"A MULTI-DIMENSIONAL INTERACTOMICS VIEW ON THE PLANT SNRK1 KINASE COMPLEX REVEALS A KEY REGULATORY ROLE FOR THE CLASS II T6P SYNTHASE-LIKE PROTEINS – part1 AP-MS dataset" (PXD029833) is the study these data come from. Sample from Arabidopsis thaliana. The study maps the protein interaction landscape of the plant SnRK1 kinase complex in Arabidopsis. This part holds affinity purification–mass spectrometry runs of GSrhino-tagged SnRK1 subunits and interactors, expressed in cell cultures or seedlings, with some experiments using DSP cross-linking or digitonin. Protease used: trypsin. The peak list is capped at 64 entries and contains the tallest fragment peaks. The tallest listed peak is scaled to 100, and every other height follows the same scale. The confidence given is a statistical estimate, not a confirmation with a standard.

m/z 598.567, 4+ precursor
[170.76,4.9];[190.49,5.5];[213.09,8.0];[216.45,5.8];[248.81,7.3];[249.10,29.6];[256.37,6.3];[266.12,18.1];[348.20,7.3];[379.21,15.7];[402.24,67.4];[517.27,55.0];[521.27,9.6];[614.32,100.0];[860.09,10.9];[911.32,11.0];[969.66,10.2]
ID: QHLWPLFHYMLPLTPDLGGR
Confidence: 0.90
Modified residues: none
Matched intensity: 81%
Backbone bonds with an ion: 5 of 19
Protein: Alpha,alpha-trehalose-phosphate synthase [UDP-forming] 5 (TPS5, O23617)
Residues: 152-171
Species: Arabidopsis thaliana
Peak labels:
* 614.32 = y6+
* 402.24 = y4+
* 517.27 = y5+
* 249.10 = b2-NH3+
* 266.12 = b2+
* 379.21 = b3+
* 521.27 = b8-H2O++
* 213.09 = internal PD